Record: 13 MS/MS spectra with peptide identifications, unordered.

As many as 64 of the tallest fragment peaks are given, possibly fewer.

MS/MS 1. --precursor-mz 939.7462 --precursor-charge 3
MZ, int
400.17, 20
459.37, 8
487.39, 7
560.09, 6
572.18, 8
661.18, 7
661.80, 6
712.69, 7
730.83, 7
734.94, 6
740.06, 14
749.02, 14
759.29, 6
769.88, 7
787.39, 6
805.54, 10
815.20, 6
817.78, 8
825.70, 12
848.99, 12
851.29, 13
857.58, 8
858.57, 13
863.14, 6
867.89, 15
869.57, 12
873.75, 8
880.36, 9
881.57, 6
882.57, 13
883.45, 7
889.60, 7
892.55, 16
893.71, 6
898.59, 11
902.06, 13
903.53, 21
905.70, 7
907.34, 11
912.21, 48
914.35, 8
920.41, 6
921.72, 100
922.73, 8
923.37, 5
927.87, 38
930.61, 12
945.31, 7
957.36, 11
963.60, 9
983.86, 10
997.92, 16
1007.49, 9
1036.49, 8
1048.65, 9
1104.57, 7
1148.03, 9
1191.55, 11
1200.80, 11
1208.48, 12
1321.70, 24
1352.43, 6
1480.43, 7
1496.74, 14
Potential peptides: {"(+229.16)-GGGGNSSSSGSGSGSGSPSTGSSGSSSSPGAR": 0.90}
Modified residues: a TMT 6/10/11-plex tag on the N-terminus
Precursor neutral mass: 2816.217 Da
Order taken from the database: G1-S9, G10-G12, G14-S17, P18-S22, S23-S27, P29-R32
Peak assignments:
m/z 400.17: y4+
m/z 487.39: y5+
m/z 740.06: b17-H2O++
m/z 749.02: b17++
m/z 787.39: y9-H2O+
m/z 805.54: y9+ or y19++
m/z 848.99: y20++
m/z 882.57: b20-H2O++
m/z 892.55: y10+
m/z 893.71: y10+ isotope
m/z 903.53: b9-NH3+
m/z 912.21: y22-H2O++
m/z 920.41: b9+
m/z 963.60: b22++
m/z 997.92: b23-H2O++
m/z 1036.49: y12+ or y25++
m/z 1104.57: b12-NH3+
m/z 1191.55: b13-NH3+
m/z 1200.80: b28-H2O++ or y29-NH3++
m/z 1208.48: b13+
m/z 1321.70: y15+
m/z 1496.74: b17+

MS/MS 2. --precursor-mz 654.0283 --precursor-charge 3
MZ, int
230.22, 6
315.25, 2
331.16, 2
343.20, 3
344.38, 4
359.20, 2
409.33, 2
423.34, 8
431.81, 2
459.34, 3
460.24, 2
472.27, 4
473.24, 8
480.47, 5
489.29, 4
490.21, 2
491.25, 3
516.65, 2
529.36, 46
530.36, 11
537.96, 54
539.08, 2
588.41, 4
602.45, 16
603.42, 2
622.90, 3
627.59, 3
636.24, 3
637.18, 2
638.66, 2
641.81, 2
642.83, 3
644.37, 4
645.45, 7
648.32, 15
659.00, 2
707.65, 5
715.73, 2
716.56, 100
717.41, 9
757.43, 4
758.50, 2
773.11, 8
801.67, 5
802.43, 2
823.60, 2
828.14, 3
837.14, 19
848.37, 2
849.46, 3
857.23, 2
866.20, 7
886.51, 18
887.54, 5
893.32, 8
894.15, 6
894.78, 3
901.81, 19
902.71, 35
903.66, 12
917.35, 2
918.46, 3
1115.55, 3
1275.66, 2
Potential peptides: {"(+229.16)-EK(+229.16)ENDELDIQLR": 0.99}
Modified residues: a TMT 6/10/11-plex tag on the N-terminus and a TMT 6/10/11-plex tag on K2
Precursor neutral mass: 1959.063 Da
Order taken from the database: none
Peak assignments:
m/z 359.20: b1+
m/z 423.34: b3++
m/z 480.47: b4++
m/z 529.36: y4+
m/z 530.36: y4+ isotope
m/z 537.96: b5++
m/z 602.45: b6++
m/z 622.90: y10++
m/z 644.37: y5+
m/z 648.32: p-H2O+++
m/z 659.00: b7++
m/z 716.56: b2+ or b8++
m/z 757.43: y6+
m/z 758.50: y6+ isotope
m/z 773.11: b9++
m/z 801.67: y11++
m/z 837.14: b10++
m/z 886.51: y7+
m/z 887.54: y7+ isotope
m/z 893.32: b11++
m/z 1115.55: y9+

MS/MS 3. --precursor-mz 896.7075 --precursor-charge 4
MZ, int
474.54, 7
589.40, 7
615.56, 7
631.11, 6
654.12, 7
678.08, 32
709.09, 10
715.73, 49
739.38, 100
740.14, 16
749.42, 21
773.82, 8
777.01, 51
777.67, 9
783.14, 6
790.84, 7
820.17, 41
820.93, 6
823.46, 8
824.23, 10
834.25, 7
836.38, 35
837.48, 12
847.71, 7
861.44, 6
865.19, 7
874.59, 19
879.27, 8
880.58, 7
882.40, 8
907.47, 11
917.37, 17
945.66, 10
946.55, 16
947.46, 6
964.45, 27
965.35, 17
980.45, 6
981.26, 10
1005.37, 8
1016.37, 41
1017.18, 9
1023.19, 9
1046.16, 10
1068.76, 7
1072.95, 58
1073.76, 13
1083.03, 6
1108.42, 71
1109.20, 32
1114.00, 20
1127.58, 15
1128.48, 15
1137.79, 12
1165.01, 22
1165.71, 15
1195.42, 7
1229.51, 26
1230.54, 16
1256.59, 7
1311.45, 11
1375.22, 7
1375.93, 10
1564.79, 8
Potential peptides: {"(+229.16)-ILGAHILGPGAGEMVNEAALALEYGASC(+57.02)EDVAR": 0.99}
Modified residues: a TMT 6/10/11-plex tag on the N-terminus and carbamidomethylation on C28
Precursor neutral mass: 3582.801 Da
Order taken from the database: I1-L2, G3-I6, G8-A11, G12-V15, E17-A18, E29-R33
Peak assignments:
m/z 474.54: b7++
m/z 589.40: y5+
m/z 615.56: b11++
m/z 749.42: y6+
m/z 777.67: y14++
m/z 823.46: b15++
m/z 836.38: y7+
m/z 837.48: y7+ isotope
m/z 880.58: b16++
m/z 907.47: y8+
m/z 946.55: y9-H2O+
m/z 964.45: y9+
m/z 965.35: y9+ isotope
m/z 980.45: b18++
m/z 1016.37: b19++
m/z 1072.95: b20++
m/z 1108.42: b21++
m/z 1127.58: y10+
m/z 1165.01: b22++
m/z 1229.51: b23++
m/z 1256.59: y11+
m/z 1375.93: y27++
m/z 1564.79: y31++

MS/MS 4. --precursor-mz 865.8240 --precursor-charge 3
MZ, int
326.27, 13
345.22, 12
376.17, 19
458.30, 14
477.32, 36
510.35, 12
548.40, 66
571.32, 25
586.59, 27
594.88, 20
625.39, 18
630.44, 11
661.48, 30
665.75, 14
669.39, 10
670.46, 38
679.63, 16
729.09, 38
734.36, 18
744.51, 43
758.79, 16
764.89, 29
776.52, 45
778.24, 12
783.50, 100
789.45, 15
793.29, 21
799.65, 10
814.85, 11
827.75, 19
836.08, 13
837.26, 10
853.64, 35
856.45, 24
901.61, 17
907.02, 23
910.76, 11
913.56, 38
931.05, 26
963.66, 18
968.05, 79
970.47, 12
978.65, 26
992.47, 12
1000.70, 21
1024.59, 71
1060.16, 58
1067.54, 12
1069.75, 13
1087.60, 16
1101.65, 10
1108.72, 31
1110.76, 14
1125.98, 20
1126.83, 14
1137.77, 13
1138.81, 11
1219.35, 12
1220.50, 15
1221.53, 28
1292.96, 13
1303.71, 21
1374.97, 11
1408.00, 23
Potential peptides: {"(+229.16)-DILVLPLDLADTSSHDIATK(+229.16)": 0.99}
Modified residues: a TMT 6/10/11-plex tag on the N-terminus and a TMT 6/10/11-plex tag on K20
Precursor neutral mass: 2594.450 Da
Order taken from the database: P6-D8, L9-A10
Peak assignments:
m/z 345.22: b1+
m/z 376.17: y1+
m/z 458.30: b2+
m/z 477.32: y2+
m/z 548.40: y3+
m/z 571.32: b3+
m/z 594.88: y9++
m/z 661.48: y4+
m/z 670.46: b4+
m/z 744.51: y12++
m/z 776.52: y5+
m/z 783.50: b5+
m/z 789.45: b13-H2O++
m/z 901.61: b15-H2O++
m/z 907.02: y15++
m/z 910.76: b15++
m/z 913.56: y6+
m/z 963.66: y16++
m/z 968.05: b16++
m/z 1000.70: y7+
m/z 1024.59: b17++
m/z 1060.16: b18++
m/z 1069.75: y18++
m/z 1087.60: y8+
m/z 1101.65: b19-H2O++
m/z 1108.72: b8+
m/z 1110.76: b19++
m/z 1292.96: b10+
m/z 1303.71: y10+
m/z 1408.00: b11+

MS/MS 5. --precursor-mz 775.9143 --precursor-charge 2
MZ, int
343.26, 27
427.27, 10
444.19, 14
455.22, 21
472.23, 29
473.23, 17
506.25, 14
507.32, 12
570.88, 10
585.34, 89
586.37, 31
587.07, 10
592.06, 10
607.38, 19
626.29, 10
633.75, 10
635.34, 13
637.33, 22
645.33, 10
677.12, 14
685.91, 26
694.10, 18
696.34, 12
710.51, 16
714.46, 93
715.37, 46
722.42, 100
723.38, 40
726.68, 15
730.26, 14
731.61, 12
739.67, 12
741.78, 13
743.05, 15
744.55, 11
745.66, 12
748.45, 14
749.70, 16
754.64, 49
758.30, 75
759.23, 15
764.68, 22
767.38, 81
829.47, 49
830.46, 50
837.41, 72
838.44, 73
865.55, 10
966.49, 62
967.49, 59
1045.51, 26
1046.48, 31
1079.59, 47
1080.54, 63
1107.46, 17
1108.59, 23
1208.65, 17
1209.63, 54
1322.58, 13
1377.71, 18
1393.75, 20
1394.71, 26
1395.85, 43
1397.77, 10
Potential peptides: {"(+229.16)-LTYDDEIPSLR": 0.99}
Modified residues: a TMT 6/10/11-plex tag on the N-terminus
Precursor neutral mass: 1549.814 Da
Order taken from the database: P8-R11
Peak assignments:
m/z 343.26: b1+
m/z 444.19: b2+
m/z 472.23: y4+
m/z 585.34: y5+
m/z 586.37: y5+ isotope
m/z 607.38: b3+
m/z 714.46: y6+
m/z 715.37: y6+ isotope
m/z 722.42: b4+
m/z 723.38: b4+ isotope
m/z 767.38: p-H2O++
m/z 829.47: y7+
m/z 837.41: b5+
m/z 966.49: b6+
m/z 1079.59: b7+
m/z 1107.46: y9+
m/z 1208.65: y10+

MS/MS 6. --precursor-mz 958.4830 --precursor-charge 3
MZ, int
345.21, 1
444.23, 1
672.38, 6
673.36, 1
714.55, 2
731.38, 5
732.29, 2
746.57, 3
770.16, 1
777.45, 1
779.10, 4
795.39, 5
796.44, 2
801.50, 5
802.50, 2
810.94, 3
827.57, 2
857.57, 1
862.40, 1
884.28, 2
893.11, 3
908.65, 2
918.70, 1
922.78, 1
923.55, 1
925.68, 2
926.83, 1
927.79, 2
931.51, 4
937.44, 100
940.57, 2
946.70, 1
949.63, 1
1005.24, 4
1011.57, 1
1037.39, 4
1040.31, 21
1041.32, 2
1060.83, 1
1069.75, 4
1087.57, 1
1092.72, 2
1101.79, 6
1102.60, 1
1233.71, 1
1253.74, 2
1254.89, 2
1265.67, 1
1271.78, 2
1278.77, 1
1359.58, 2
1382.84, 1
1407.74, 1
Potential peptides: {"(+229.16)-DVIDEPIIEEPSRLQDSVM(+15.99)EASR": 0.90}
Modified residues: a TMT 6/10/11-plex tag on the N-terminus and oxidation on M19
Precursor neutral mass: 2872.427 Da
Order taken from the database: D1-D4, P6-E9, P11-D16, S17-R23
Peak assignments:
m/z 672.38: b4+
m/z 673.36: b4+ isotope
m/z 731.38: b11-H2O++
m/z 746.57: y13++
m/z 795.39: y7+
m/z 796.44: y7+ isotope
m/z 801.50: b5+
m/z 802.50: b5+ isotope
m/z 1037.39: y18++
m/z 1040.31: b16++
m/z 1101.79: y19++
m/z 1253.74: b9+
m/z 1254.89: b9+ isotope

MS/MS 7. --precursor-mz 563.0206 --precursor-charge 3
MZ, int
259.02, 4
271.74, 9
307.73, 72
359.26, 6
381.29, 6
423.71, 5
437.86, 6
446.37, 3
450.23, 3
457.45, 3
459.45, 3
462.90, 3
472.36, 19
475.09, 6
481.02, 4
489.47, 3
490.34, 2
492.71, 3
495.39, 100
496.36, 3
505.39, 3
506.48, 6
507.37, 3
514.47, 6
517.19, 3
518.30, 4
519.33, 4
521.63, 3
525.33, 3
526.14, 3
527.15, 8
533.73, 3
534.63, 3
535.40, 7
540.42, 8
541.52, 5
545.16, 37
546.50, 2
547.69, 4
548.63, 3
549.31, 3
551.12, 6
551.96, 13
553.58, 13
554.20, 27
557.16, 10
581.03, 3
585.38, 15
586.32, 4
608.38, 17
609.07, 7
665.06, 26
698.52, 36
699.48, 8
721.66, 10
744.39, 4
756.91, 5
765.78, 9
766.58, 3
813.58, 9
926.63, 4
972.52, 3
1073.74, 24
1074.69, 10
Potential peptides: {"(+229.16)-RLDFLDILLLAR": 0.99}
Modified residues: a TMT 6/10/11-plex tag on the N-terminus
Precursor neutral mass: 1686.040 Da
Order taken from the database: R1-D3, A11-R12
Peak assignments:
m/z 307.73: b3++
m/z 359.26: y3+
m/z 381.29: b4++
m/z 472.36: y4+
m/z 495.39: b6++
m/z 551.96: b7++
m/z 557.16: p-H2O+++
m/z 585.38: y5+
m/z 608.38: b8++
m/z 665.06: b9++
m/z 698.52: y6+
m/z 699.48: y6+ isotope
m/z 721.66: b10++
m/z 813.58: y7+
m/z 926.63: y8+
m/z 1073.74: y9+
m/z 1074.69: y9+ isotope

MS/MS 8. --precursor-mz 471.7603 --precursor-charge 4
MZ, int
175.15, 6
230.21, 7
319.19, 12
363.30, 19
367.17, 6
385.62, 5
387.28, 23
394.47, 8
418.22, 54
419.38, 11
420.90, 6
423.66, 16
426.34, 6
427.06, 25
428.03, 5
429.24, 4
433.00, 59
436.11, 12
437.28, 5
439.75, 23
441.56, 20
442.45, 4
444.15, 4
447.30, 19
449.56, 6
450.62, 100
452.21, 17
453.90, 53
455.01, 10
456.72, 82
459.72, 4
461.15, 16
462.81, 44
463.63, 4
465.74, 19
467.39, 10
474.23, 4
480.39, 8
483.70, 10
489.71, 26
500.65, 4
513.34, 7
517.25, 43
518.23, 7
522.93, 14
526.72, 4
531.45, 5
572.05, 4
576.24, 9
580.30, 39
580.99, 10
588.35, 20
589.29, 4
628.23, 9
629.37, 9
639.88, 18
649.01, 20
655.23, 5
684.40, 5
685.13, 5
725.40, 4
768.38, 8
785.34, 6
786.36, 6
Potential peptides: {"(+229.16)-RRVEHHDHAVVSGR": 0.99}
Modified residues: a TMT 6/10/11-plex tag on the N-terminus
Precursor neutral mass: 1883.012 Da
Order taken from the database: R1-H6, S12-G13
Peak assignments:
m/z 175.15: y1+
m/z 319.19: y3+
m/z 363.30: y7++
m/z 418.22: y4+
m/z 419.38: y4+ isotope
m/z 420.90: y8++
m/z 433.00: b8+++
m/z 456.72: b9+++
m/z 467.39: p-H2O++++
m/z 489.71: y9++ or b10+++
m/z 517.25: y5+
m/z 518.23: y5+ isotope
m/z 522.93: b6++ or b11+++
m/z 580.30: b7++
m/z 588.35: y6+
m/z 589.29: y6+ isotope
m/z 639.88: b8-H2O++
m/z 649.01: b8++
m/z 684.40: b9++
m/z 725.40: y7+

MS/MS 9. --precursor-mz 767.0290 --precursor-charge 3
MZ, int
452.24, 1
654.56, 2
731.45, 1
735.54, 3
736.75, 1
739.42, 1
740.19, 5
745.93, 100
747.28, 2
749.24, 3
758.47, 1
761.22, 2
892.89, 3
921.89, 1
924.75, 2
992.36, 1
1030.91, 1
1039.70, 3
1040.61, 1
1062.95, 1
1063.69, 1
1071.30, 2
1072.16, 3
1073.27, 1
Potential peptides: {"(+229.16)-SC(+57.02)TEGK(+229.16)GEYTM(+15.99)EYNR": 0.90}
Modified residues: a TMT 6/10/11-plex tag on the N-terminus, carbamidomethylation on C2, a TMT 6/10/11-plex tag on K6 and oxidation on M11
Precursor neutral mass: 2298.065 Da
Order taken from the database: S1-R15
Peak assignments:
m/z 747.28: b5-NH3+

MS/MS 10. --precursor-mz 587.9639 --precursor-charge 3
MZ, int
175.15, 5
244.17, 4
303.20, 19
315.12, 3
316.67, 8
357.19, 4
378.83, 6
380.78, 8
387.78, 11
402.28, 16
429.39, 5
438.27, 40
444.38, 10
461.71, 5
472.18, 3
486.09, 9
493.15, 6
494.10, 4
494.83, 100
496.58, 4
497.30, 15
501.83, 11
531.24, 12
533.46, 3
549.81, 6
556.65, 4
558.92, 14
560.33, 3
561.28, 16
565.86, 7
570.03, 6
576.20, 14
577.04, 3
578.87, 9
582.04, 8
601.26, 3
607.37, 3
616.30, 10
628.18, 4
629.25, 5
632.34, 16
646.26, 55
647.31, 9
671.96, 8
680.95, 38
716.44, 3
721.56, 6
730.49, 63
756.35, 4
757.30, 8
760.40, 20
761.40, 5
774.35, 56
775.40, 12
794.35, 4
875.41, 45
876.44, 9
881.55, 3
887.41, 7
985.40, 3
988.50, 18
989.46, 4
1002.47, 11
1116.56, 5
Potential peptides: {"(+229.16)-TTEAQDLQDEVQR": 0.99}
Modified residues: a TMT 6/10/11-plex tag on the N-terminus
Precursor neutral mass: 1760.870 Da
Order taken from the database: T2-E3
Peak assignments:
m/z 175.15: y1+
m/z 303.20: y2+
m/z 316.67: b4++
m/z 380.78: b5++
m/z 387.78: y6++
m/z 402.28: y3+
m/z 438.27: b6++
m/z 444.38: y7++
m/z 494.83: b7++
m/z 501.83: y8++
m/z 531.24: y4+
m/z 549.81: b8-H2O++
m/z 558.92: b8++
m/z 561.28: b3+
m/z 565.86: y9++
m/z 601.26: y10++
m/z 607.37: b9-H2O++
m/z 616.30: b9++
m/z 629.25: y5-NH3+
m/z 632.34: b4+
m/z 646.26: y5+
m/z 647.31: y5+ isotope
m/z 680.95: b10++
m/z 716.44: y12++
m/z 730.49: b11++
m/z 756.35: y6-H2O+
m/z 757.30: y6-NH3+
m/z 760.40: b5+
m/z 761.40: b5+ isotope
m/z 774.35: y6+
m/z 775.40: y6+ isotope
m/z 794.35: b12++
m/z 875.41: b6+
m/z 876.44: b6+ isotope
m/z 887.41: y7+
m/z 985.40: y8-NH3+
m/z 988.50: b7+
m/z 989.46: b7+ isotope
m/z 1002.47: y8+
m/z 1116.56: b8+

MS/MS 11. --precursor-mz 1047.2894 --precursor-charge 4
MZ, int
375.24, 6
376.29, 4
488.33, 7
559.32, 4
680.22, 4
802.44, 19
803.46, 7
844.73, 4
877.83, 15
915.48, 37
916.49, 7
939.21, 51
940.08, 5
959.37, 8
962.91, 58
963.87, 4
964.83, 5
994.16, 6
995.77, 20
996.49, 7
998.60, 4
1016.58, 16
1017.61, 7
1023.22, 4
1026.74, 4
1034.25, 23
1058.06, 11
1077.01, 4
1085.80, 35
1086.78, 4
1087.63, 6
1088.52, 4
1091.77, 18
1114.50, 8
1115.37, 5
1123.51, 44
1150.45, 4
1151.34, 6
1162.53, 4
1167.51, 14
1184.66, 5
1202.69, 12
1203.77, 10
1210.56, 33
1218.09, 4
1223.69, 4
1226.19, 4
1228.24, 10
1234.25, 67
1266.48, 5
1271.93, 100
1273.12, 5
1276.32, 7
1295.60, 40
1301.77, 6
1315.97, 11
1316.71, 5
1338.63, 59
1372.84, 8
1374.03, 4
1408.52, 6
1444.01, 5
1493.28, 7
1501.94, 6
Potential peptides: {"(+229.16)-MK(+229.16)PEFESAAEVLHGDAESSGVLAAVDATINEALAER": 0.99}
Modified residues: a TMT 6/10/11-plex tag on the N-terminus and a TMT 6/10/11-plex tag on K2
Precursor neutral mass: 4185.128 Da
Order taken from the database: M1-F5, E6-V21, L22-A23, N30-E31, A34-R36
Peak assignments:
m/z 375.24: y3+
m/z 488.33: y4+
m/z 559.32: y5+
m/z 802.44: y7+
m/z 803.46: y7+ isotope
m/z 877.83: b21+++
m/z 915.48: y8+
m/z 916.49: y8+ isotope
m/z 939.21: b23+++
m/z 962.91: b24+++
m/z 995.77: b25+++
m/z 998.60: y9-H2O+
m/z 1016.58: y9+
m/z 1017.61: y9+ isotope
m/z 1034.25: b26+++
m/z 1087.63: y10+
m/z 1088.52: y10+ isotope
m/z 1091.77: b5+
m/z 1184.66: y11-H2O+
m/z 1202.69: y11+
m/z 1203.77: y11+ isotope
m/z 1301.77: y12+
m/z 1315.97: b21++
m/z 1372.84: y13+
m/z 1374.03: y13+ isotope

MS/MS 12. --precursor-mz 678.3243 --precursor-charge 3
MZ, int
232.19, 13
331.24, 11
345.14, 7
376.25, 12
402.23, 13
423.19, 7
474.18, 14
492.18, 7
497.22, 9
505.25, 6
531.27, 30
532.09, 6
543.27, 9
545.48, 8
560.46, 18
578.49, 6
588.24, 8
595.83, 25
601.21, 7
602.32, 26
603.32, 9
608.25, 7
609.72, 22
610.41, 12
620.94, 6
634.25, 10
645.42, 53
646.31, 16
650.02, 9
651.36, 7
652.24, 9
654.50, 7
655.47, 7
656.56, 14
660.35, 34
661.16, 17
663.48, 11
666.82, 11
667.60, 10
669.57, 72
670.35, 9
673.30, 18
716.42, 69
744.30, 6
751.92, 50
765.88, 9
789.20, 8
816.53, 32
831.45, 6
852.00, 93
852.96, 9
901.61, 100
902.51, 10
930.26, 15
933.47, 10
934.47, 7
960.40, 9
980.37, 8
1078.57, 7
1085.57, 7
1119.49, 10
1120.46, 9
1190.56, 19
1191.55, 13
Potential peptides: {"(+229.16)-GEATGDAEEEAAAAEAVGR": 0.90}
Modified residues: a TMT 6/10/11-plex tag on the N-terminus
Precursor neutral mass: 2031.951 Da
Order taken from the database: G1-T4, G5-A7
Peak assignments:
m/z 232.19: y2+
m/z 331.24: y3+
m/z 402.23: y4+
m/z 531.27: y5+
m/z 532.09: y5+ isotope
m/z 545.48: b9++
m/z 588.24: b4+
m/z 602.32: y6+
m/z 603.32: y6+ isotope
m/z 609.72: b10++
m/z 645.42: b11++ or b5+
m/z 655.47: y7-H2O+
m/z 673.30: y7+
m/z 716.42: b13++
m/z 744.30: y8+
m/z 751.92: b14++
m/z 816.53: b15++
m/z 831.45: b7+
m/z 852.00: b16++
m/z 901.61: b17++
m/z 930.26: b18++
m/z 960.40: b8+

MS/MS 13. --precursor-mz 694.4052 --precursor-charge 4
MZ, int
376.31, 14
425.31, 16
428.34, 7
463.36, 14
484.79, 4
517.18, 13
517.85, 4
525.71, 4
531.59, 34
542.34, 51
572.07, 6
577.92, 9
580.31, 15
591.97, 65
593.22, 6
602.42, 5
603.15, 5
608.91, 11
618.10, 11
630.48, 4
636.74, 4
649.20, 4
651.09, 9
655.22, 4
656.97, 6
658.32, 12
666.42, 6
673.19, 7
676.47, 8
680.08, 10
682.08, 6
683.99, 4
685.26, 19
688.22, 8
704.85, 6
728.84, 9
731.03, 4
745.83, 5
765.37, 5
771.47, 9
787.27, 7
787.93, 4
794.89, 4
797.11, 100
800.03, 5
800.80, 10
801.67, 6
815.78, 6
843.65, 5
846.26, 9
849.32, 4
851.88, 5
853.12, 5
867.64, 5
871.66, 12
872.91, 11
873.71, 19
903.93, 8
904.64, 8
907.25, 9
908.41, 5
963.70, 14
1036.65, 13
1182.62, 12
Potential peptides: {"(+229.16)-IHLFDIDVPGK(+229.16)ITFQESK(+229.16)": 0.99}
Modified residues: a TMT 6/10/11-plex tag on the N-terminus, a TMT 6/10/11-plex tag on K11 and a TMT 6/10/11-plex tag on K18
Precursor neutral mass: 2773.592 Da
Order taken from the database: I1-D5, I6-D7, P9-T13, F14-E16
Peak assignments:
m/z 376.31: y1+
m/z 428.34: b5++
m/z 463.36: y2+
m/z 531.59: y10+++
m/z 542.34: b7++
m/z 591.97: b8++
m/z 771.47: b16+++
m/z 797.11: y10++
m/z 800.80: b17+++
m/z 867.64: y5+
m/z 903.93: y12++ or b12++
m/z 1182.62: b8+

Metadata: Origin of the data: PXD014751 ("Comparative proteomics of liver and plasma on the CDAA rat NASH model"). Taxonomy: Rattus norvegicus. The sample: strain: Han Wistar (RjHan:WI); time: 12 weeks on diet; diet: CDAA and CSAA animals mixed in one TMT plex. The digesting enzyme was trypsin. Run on Orbitrap Fusion Lumos, fragmented with CID. Expect fragment mass errors of up to 0.5 m/z.